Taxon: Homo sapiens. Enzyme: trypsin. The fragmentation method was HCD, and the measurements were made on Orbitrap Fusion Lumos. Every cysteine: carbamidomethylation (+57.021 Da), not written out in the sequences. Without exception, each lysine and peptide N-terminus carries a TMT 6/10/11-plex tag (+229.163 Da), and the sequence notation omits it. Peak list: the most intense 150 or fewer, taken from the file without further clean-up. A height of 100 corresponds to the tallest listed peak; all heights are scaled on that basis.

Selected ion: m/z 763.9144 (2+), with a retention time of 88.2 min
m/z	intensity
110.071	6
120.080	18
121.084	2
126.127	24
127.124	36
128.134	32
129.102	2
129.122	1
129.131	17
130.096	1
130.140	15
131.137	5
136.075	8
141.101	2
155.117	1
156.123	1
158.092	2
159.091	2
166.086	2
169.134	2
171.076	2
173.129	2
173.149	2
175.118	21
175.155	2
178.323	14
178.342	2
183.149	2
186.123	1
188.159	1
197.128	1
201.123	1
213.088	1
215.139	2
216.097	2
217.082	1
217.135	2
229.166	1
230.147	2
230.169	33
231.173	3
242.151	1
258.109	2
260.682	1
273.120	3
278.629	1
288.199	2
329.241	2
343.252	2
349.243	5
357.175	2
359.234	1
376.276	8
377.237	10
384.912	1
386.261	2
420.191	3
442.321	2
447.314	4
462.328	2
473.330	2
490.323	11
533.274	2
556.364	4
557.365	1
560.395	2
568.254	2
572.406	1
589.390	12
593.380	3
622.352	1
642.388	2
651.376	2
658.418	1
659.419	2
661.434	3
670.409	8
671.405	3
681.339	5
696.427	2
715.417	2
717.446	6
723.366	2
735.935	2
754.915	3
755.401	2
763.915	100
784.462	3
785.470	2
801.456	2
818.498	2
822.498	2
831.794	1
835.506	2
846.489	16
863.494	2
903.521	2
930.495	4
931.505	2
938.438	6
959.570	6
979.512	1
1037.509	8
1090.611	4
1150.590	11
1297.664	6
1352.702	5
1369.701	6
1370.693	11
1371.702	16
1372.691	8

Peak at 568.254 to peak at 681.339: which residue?
The spacing comes out at 113.085. That corresponds to leucine or isoleucine (L/I), residue mass 113.084.

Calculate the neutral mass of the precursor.
Applying (m/z − 1.00728) × 2 yields 1525.814 Da.

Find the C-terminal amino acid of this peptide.
R (arginine).

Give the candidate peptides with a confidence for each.
FLVQEIMFDR [confident, 99%]

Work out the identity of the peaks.
mz,ion
120.080,F immonium
121.084,F immonium isotope
126.127,reporter
127.124,reporter
128.134,reporter
129.131,reporter
130.140,reporter
131.137,reporter
158.092,y1-NH3
175.118,y1
230.169,tag ion
231.173,tag ion isotope
258.109,int QE
273.120,y2-NH3
349.243,a1
357.175,int VQE
377.237,b1
420.191,y3-NH3
462.328,a2
490.323,b2
568.254,y4
589.390,b3
681.339,y5
717.446,b4
754.915,parent-H2O 2+
755.401,parent-NH3 2+
763.915,parent 2+
818.498,a5
846.489,b5
938.438,y7
959.570,b6
1037.509,y8
1090.611,b7
1150.590,y9
1352.702,b9